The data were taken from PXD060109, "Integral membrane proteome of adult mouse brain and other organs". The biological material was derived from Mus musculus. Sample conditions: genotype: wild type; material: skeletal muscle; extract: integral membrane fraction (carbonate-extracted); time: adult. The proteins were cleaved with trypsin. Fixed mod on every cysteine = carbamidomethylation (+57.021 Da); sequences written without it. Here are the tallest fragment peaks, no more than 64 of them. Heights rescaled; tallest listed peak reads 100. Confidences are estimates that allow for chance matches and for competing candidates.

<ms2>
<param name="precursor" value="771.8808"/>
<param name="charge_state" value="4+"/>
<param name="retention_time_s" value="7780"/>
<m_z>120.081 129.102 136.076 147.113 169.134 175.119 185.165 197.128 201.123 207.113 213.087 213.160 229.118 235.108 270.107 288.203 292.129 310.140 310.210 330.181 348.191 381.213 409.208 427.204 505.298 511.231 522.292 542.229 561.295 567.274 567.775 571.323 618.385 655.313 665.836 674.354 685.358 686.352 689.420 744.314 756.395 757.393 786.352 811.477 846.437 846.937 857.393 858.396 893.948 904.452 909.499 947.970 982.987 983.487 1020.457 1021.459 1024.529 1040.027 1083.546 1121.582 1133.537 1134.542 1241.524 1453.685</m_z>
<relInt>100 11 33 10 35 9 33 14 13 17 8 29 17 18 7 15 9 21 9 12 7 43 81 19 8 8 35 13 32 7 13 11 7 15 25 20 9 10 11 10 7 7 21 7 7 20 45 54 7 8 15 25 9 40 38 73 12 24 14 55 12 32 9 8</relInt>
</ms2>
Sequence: LVIDDVRPEDEGDYTFVPDGYALSLSAK - fairly confident
Formula: C138H210N32O48 | Calculated mass: 3083.4975 Da | Bond coverage: 9 of 27 | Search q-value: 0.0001 | Protein match: Myosin-binding protein C, fast-type (Mybpc2, Q5XKE0) | Organism: Mus musculus | Stretches of unproven order: L1-V2, I3-D13, Y14-V17, G20-Y21, S24-A27
Fragment assignments:
| m/z | ion |
|---|---|
| 120.081 | imm F |
| 129.102 | y1-18 |
| 136.076 | imm Y |
| 147.113 | y1 |
| 185.165 | a2 |
| 201.123 | y2-17 |
| 213.160 | b2 |
| 270.107 | internal-PDG |
| 292.129 | internal-GYA |
| 330.181 | internal-TFV-18 |
| 348.191 | internal-TFV |
| 505.298 | y5 |
| 561.295 | y11(2+) |
| 618.385 | y6 |
| 689.420 | y7 |
| 909.499 | y9 |
| 1024.529 | y10 |
| 1121.582 | y11 |
| 1453.685 | b13 |